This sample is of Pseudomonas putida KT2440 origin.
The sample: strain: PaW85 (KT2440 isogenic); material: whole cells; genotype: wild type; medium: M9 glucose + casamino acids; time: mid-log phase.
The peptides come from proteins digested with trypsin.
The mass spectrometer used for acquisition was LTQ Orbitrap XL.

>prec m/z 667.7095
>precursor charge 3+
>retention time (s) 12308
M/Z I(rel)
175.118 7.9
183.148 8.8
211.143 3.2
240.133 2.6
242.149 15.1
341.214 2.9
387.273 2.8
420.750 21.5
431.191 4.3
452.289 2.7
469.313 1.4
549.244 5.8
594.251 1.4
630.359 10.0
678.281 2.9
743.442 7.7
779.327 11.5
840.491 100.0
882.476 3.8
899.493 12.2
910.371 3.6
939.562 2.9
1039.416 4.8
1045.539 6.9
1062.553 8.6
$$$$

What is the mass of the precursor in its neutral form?
2000.107 Da, from (m/z − 1.00728) × 3.

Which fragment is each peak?
175.12 [y1], 183.15 [int. PL-CO], 211.14 [int. PL], 240.13 [b2-NH3], 242.15 [int. LQ], 387.27 [y3], 420.75 [y7²⁺], 431.19 [int. PFGE], 452.29 [b4-NH3], 469.31 [b4], 630.36 [y5], 743.44 [y6], 840.49 [y7], 882.48 [b8-NH3], 899.49 [b8], 939.56 [y8], 1045.54 [b9-NH3], 1062.55 [b9]

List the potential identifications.
QKLVPFGEYVPLQDVLR [99%]